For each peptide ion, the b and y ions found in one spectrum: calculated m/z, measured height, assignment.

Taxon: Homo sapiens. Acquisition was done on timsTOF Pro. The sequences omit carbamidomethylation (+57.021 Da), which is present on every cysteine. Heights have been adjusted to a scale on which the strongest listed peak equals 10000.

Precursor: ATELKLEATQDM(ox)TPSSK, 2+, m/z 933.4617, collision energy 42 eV
BEGIN PEAKS
- 234.145 : 4622 y2
- 302.135 : 5659 b3
- 415.219 : 5757 b4
- 418.230 : 10000 y4
- 519.277 : 3774 y5
- 543.314 : 3962 b5
- 656.398 : 7075 b6
- 666.313 : 5376 y6
- 781.340 : 3867 y7
- 785.440 : 2452 b7
- 856.477 : 4622 b8
- 909.398 : 6133 y8
- 957.525 : 4529 b9
- 1010.446 : 4529 y9
- 1081.483 : 9243 y10
- 1085.584 : 1887 b10
- 1200.611 : 7358 b11
- 1210.526 : 2452 y11
- 1323.610 : 3867 y12
- 1448.694 : 2358 b13
- 1451.705 : 2264 y13
END PEAKS

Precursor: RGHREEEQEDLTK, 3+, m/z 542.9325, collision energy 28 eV
BEGIN PEAKS
- 248.160 : 950 y2
- 254.149 : 580 b4^2
- 318.670 : 522 b5^2
- 351.189 : 908 b3
- 361.245 : 782 y3
- 383.191 : 732 b6^2
- 447.712 : 967 b7^2
- 476.271 : 522 y4
- 507.290 : 387 b4
- 511.742 : 639 b8^2
- 576.263 : 1565 b9^2
- 605.314 : 496 y5
- 633.777 : 10000 b10^2
- 636.332 : 387 b5
- 638.804 : 84 y10^2
- 690.319 : 1412 b11^2
- 707.334 : 93 y11^2
- 735.845 : 580 y12^2
- 740.842 : 2026 b12^2
- 765.375 : 446 b6
- 862.415 : 429 y7
- 894.418 : 193 b7
- 1022.476 : 437 b8
END PEAKS

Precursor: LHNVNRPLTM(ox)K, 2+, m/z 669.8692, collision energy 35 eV
BEGIN PEAKS
- 251.150 : 10000 b2
- 294.148 : 7271 y2
- 365.193 : 9204 b3
- 605.333 : 4658 y5
- 734.406 : 2500 b6
- 761.434 : 4431 y6
- 875.477 : 4773 y7
- 944.542 : 9204 b8
- 1045.590 : 3750 b9
- 1088.588 : 6138 y9
END PEAKS

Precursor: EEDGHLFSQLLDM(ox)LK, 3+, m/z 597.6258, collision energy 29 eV
BEGIN PEAKS
- 259.092 : 3174 b2
- 260.197 : 1904 y2
- 318.175 : 4761 y5^2
- 407.232 : 4443 y3
- 438.747 : 7856 y7^2
- 522.225 : 4048 b9^2
- 522.259 : 10000 y4
- 568.200 : 5239 b5
- 578.767 : 5317 b10^2
- 635.309 : 5078 b11^2
- 635.343 : 9443 y5
- 680.868 : 5635 y11^2
- 681.284 : 3967 b6
- 748.427 : 5317 y6
- 766.893 : 4841 y13^2
- 828.352 : 3096 b7
- 831.414 : 3650 y14^2
- 915.384 : 2222 b8
- 963.518 : 952 y8
- 1043.443 : 3491 b9
- 1156.527 : 873 b10
- 1223.670 : 1904 y10
END PEAKS

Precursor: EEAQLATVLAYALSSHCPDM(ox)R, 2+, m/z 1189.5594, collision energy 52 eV
BEGIN PEAKS
- 322.154 : 5386 y2
- 534.234 : 3691 y4
- 642.309 : 8770 b6
- 694.265 : 7075 y5
- 743.357 : 3384 b7
- 831.324 : 3384 y6
- 842.425 : 2307 b8
- 918.356 : 6309 y7
- 955.509 : 10000 b9
- 1005.388 : 3230 y8
- 1118.472 : 6460 y9
- 1189.610 : 5693 b11
END PEAKS

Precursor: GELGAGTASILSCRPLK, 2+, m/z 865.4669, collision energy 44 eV
BEGIN PEAKS
- 428.214 : 6196 b5
- 485.235 : 6055 b6
- 657.320 : 10000 b8
- 673.381 : 6479 y5
- 760.413 : 1549 y6
- 857.436 : 4084 b10
- 873.497 : 8169 y7
- 986.582 : 3381 y8
- 1073.614 : 3098 y9
- 1144.651 : 1409 y10
- 1302.720 : 9575 y12
- 1430.778 : 3521 y14
END PEAKS

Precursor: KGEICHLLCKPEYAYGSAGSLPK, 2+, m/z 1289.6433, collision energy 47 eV
BEGIN PEAKS
- 572.340 : 7886 y6
- 716.394 : 10000 y8
- 879.457 : 7114 y9
- 950.494 : 5000 y10
- 951.508 : 2307 b8
END PEAKS

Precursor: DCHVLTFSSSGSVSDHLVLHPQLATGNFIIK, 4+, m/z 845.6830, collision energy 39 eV
BEGIN PEAKS
- 373.281 : 3049 y3
- 413.124 : 3779 b3
- 512.192 : 3840 b4
- 524.232 : 5244 b9^2
- 601.351 : 10000 y11^2
- 625.276 : 5366 b5
- 726.324 : 2561 b6
- 726.422 : 3232 y13^2
- 832.498 : 2378 y15^2
- 858.868 : 4146 b16^2
- 863.499 : 1525 y8
- 958.541 : 2012 y17^2
- 1002.057 : 5122 y18^2
- 1021.486 : 1525 b19^2
- 1090.016 : 4023 b20^2
- 1123.618 : 3660 y21^2
- 1134.488 : 2927 b10
- 1167.134 : 2744 y22^2
- 1201.694 : 3416 y11
- 1210.650 : 6099 y23^2
- 1254.166 : 3293 y24^2
- 1294.632 : 1890 b24^2
END PEAKS

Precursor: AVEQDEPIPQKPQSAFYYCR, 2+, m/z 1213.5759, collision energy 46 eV
BEGIN PEAKS
- 543.241 : 2976 b5
- 661.276 : 7383 y4
- 769.336 : 10000 b7
- 808.345 : 4048 y5
- 882.420 : 4880 b8
- 1107.532 : 2739 b10
- 1191.525 : 1428 y9
- 1544.731 : 3333 y12
END PEAKS

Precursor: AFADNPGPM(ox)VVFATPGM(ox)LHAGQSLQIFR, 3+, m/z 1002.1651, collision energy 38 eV
BEGIN PEAKS
- 290.150 : 6084 b3
- 322.187 : 4124 y2
- 405.177 : 8555 b4
- 519.220 : 5566 b5
- 616.273 : 10000 b6
- 673.294 : 7524 b7
- 763.446 : 4124 y6
- 785.912 : 8867 y14^2
- 836.435 : 1547 y15^2
- 871.954 : 5259 y16^2
- 945.488 : 2681 y17^2
- 948.526 : 5054 y8
- 995.022 : 5669 y18^2
- 1019.563 : 5464 y9
- 1044.557 : 4124 y19^2
- 1156.622 : 5669 y10
- 1195.111 : 5361 y22^2
- 1243.638 : 7524 y23^2
- 1333.625 : 5054 b13
- 1393.691 : 2268 y26^2
END PEAKS

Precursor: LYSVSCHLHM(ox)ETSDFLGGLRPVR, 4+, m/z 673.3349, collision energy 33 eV
BEGIN PEAKS
- 277.155 : 7666 b2
- 349.227 : 6133 y6^2
- 364.187 : 3066 b3
- 371.240 : 4963 y3
- 434.280 : 3284 y8^2
- 507.814 : 10000 y9^2
- 549.263 : 5107 b9^2
- 608.844 : 5034 y11^2
- 622.781 : 6567 b10^2
- 640.425 : 4817 y5
- 659.367 : 6860 y12^2
- 723.889 : 2627 y13^2
- 754.468 : 803 y7
- 781.342 : 5107 b13^2
- 797.406 : 5107 y14^2
- 847.377 : 2773 b7
- 865.936 : 3140 y15^2
- 867.552 : 5107 y8
- 922.478 : 3213 y16^2
- 1071.023 : 4670 y18^2
- 1082.495 : 2993 b19^2
- 1114.539 : 6206 y19^2
END PEAKS

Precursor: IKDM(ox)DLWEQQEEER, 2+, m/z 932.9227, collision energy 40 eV
BEGIN PEAKS
- 304.162 : 9482 y2
- 357.213 : 7920 b3
- 433.204 : 6362 y3
- 562.247 : 6362 y4
- 619.276 : 10000 b5
- 690.305 : 6494 y5
- 732.360 : 5713 b6
- 818.364 : 3896 y6
- 918.439 : 3506 b7
- 947.406 : 8701 y7
- 1133.486 : 8833 y8
- 1246.570 : 4934 y9
- 1561.684 : 2078 b12
END PEAKS